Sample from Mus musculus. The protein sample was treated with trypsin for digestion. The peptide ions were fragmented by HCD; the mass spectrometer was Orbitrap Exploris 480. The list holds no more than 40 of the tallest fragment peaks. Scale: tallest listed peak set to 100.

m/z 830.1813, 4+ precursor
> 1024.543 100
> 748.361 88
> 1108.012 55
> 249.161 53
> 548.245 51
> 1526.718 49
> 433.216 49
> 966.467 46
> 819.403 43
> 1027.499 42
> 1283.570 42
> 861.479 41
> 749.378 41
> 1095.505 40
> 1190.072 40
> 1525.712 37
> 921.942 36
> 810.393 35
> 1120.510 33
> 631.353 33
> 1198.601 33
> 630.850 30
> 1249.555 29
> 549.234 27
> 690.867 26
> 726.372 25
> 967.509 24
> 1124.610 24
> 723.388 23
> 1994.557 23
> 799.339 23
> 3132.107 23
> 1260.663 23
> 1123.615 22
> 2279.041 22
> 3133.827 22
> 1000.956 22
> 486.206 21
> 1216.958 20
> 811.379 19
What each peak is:
m/z 861.479: y7+
m/z 1024.543: y8+
m/z 1123.615: y9+
m/z 1260.663: y10+
m/z 630.850: y10++
m/z 723.388: y12++
m/z 486.206: b4+
m/z 810.393: b7+
m/z 690.867: b12++
m/z 631.353: y10++ 13C
m/z 1124.610: y9+ 13C
Proposed sequence: YGQHPNIITLKDVYDDGKHVYLVTELMR (90%)
PTMs: none; Elemental formula: C150H233N39O44S; Observed mass: 3316.696 Da